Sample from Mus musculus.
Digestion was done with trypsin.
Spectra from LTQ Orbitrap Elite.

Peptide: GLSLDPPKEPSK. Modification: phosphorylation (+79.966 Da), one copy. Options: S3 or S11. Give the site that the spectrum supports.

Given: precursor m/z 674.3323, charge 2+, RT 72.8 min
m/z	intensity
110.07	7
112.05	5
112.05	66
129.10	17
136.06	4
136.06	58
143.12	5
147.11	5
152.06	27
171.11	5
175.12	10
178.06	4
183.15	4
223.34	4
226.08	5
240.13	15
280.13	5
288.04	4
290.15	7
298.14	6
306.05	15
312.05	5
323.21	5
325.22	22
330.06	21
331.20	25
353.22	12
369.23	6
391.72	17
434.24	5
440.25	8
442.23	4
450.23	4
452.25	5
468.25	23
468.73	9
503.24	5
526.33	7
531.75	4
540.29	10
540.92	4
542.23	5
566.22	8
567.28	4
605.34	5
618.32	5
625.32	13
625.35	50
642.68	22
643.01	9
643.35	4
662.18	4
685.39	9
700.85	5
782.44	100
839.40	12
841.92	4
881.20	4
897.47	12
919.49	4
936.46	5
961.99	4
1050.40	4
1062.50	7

There is a fit between y3 at 331.20, y7(2+) at 391.72 and y7 at 782.44 and S3, and none between y3 at 331.20, y7(2+) at 391.72 and y7 at 782.44 and S11. The peptide is GLS(+79.97)LDPPKEPSK, with the modification on S3.

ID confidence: very high
What each peak is: y1-H2O 129.10, a2 143.12, y1 147.11, b2 171.11, b3-H3PO4 240.13, internal PPK 323.21, y3 331.20, b4-H3PO4 353.22, y7(2+) 391.72, y4-H2O 442.23, internal PPKE 452.25, b5-H3PO4 468.25, y10-H3PO4(2+) 540.29, b5 566.22, precursor-H3PO4(2+) 625.35, y6 685.39, y7 782.44, y8 897.47, b9-H3PO4 919.49